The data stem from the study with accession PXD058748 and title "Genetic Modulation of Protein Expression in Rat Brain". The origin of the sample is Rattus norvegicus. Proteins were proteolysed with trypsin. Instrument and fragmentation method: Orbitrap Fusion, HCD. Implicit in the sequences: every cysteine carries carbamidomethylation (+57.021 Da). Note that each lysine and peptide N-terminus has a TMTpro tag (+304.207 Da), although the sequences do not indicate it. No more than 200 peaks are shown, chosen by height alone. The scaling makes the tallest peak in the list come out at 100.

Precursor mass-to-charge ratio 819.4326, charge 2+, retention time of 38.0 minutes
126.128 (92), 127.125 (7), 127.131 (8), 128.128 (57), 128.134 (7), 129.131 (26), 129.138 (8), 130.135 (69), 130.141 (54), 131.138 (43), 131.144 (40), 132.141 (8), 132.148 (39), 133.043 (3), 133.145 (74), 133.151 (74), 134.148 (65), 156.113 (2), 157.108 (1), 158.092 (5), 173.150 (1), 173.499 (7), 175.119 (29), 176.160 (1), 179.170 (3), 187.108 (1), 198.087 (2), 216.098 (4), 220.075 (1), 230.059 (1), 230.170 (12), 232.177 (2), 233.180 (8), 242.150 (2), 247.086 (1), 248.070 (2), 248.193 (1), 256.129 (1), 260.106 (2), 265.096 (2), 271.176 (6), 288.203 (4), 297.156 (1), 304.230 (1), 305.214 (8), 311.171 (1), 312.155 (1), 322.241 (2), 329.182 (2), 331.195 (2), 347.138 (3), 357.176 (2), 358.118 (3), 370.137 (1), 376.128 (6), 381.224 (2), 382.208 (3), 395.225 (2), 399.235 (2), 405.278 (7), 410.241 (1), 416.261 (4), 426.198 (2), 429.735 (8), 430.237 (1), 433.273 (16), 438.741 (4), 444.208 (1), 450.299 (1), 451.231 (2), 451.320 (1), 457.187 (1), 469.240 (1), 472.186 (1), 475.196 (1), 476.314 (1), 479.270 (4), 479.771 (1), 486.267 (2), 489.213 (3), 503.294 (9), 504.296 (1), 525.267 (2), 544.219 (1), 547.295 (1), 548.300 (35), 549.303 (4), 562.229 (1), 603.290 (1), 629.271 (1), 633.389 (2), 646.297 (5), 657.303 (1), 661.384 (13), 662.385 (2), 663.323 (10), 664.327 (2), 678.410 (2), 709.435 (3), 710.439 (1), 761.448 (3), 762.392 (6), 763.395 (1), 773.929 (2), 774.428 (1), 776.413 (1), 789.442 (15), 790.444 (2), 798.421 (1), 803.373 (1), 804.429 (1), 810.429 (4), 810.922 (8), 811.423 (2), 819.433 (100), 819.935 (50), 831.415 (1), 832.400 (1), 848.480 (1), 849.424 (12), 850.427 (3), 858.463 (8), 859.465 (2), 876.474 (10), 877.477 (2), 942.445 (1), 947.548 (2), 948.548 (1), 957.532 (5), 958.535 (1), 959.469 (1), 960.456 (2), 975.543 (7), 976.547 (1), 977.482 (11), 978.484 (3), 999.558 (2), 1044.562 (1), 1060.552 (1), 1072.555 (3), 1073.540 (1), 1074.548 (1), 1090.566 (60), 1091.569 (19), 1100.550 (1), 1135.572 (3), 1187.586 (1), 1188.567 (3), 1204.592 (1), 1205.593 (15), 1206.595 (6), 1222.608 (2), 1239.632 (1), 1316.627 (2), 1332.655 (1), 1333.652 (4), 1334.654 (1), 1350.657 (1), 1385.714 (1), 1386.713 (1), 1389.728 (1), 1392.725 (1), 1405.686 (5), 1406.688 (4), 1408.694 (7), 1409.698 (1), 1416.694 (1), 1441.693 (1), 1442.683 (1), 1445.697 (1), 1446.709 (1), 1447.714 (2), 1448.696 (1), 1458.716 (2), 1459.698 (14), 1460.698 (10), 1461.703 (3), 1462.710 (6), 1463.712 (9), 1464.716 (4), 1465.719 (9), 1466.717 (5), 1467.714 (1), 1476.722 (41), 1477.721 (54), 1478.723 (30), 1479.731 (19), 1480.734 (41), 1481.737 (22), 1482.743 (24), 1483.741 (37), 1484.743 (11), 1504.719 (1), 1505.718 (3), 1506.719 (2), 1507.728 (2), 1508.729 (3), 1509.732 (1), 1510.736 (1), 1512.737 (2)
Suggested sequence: QDLQSVCSQLR [99%]
Modifications: only the fixed ones
Formula: C61[13C]7H117N19[15N]2O23S
Error: -1.3 ppm
Backbone bonds with an ion: 10 of 10
Protein match: MAGUK p55 subfamily member 3 (Mpp3, O88954)
Position in protein: 556-566
Precursor neutral mass: 1636.851 Da
Peak labels:
175.12 y1
288.20 y2
416.26 y3
503.29 y4
663.32 y5
762.39 y6
849.42 y7
977.48 y8
1090.57 y9
1205.59 y10
433.27 b1
548.30 b2
661.38 b3
789.44 b4
876.47 b5
975.54 b6
1135.57 b7
1222.61 b8
1350.66 b9
157.11 y1-H2O
158.09 y1-NH3
271.18 y2-NH3
399.24 y3-NH3
486.27 y4-NH3
646.30 y5-NH3
831.42 y7-H2O
832.40 y7-NH3
959.47 y8-H2O
960.46 y8-NH3
1072.56 y9-H2O
1073.54 y9-NH3
1187.59 y10-H2O
1188.57 y10-NH3
858.46 b5-H2O
957.53 b6-H2O
1204.59 b8-H2O
1332.66 b9-H2O
1446.71 b10-NH3
405.28 a1
633.39 a3
761.45 a4
848.48 a5
947.55 a6
810.43 parent-H2O^2
810.92 parent-NH3^2
819.43 parent^2
187.11 internal SV
198.09 internal QS-H2O
216.10 internal QS
220.08 internal CS-CO
230.06 internal CS-H2O
242.15 internal LQ
248.07 internal CS
260.11 internal VC
311.17 internal LQS-H2O
329.18 internal LQS
347.14 internal SVC
357.18 internal DLQ
358.12 internal CSQ-H2O
376.13 internal CSQ
444.21 internal DLQS
475.20 internal QSVC
489.21 internal CSQL
133.04 imm C(cam)
305.21 cleaved tag
126.13 reporter ion
127.13 reporter ion
127.13 reporter ion
128.13 reporter ion
128.13 reporter ion
129.13 reporter ion
129.14 reporter ion
130.14 reporter ion
130.14 reporter ion
131.14 reporter ion
131.14 reporter ion
132.14 reporter ion
132.15 reporter ion
133.15 reporter ion
133.15 reporter ion
134.15 reporter ion
504.30 y4 M+1
549.30 b2 M+1
662.39 b3 M+1
664.33 y5 M+1
763.40 y6 M+1
790.44 b4 M+1
811.42 parent-NH3^2 M+1
819.94 parent^2 M+1
850.43 y7 M+1
859.47 b5-H2O M+1
877.48 b5 M+1
948.55 a6 M+1
958.54 b6-H2O M+1
976.55 b6 M+1
978.48 y8 M+1
1074.55 y9-NH3 M+1
1091.57 y9 M+1
1206.60 y10 M+1
1447.71 b10-NH3 M+1